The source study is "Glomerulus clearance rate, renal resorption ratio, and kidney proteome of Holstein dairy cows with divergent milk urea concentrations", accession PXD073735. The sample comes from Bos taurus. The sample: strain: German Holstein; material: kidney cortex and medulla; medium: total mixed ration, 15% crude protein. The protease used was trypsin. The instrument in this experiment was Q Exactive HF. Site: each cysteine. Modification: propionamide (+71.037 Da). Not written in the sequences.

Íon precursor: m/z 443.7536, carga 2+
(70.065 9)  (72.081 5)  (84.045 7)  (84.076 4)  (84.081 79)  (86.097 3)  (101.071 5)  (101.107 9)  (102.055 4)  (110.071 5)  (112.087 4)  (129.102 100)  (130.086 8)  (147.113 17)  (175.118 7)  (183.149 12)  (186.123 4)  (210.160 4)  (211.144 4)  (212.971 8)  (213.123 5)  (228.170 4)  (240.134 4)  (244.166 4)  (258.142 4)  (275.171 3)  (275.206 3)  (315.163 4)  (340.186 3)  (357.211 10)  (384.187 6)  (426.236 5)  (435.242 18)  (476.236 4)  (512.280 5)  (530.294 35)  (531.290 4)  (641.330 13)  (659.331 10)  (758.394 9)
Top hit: KVEPGTQK, probability 99%
Modifications: none | Calculated monoisotopic mass: 885.4920 Da | Mass error: +0.8 ppm | Bonds covered: 5 of 7 | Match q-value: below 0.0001 | Organism: Bos taurus
Peak identities:
147.113 y1
275.171 y2
530.294 y5
659.331 y6
758.394 y7
228.170 b2
357.211 b3
129.102 y1-H2O
130.086 y1-NH3
258.142 y2-NH3
512.280 y5-H2O
641.330 y6-H2O
210.160 b2-H2O
211.144 b2-NH3
340.186 b3-NH3
101.107 a1
435.242 parent-NH3(2+)
384.187 internal-PGTQ
70.065 imm. P
72.081 imm. V
84.045 imm. E-H2O
84.081 imm. K-NH3
101.071 imm. Q
102.055 imm. E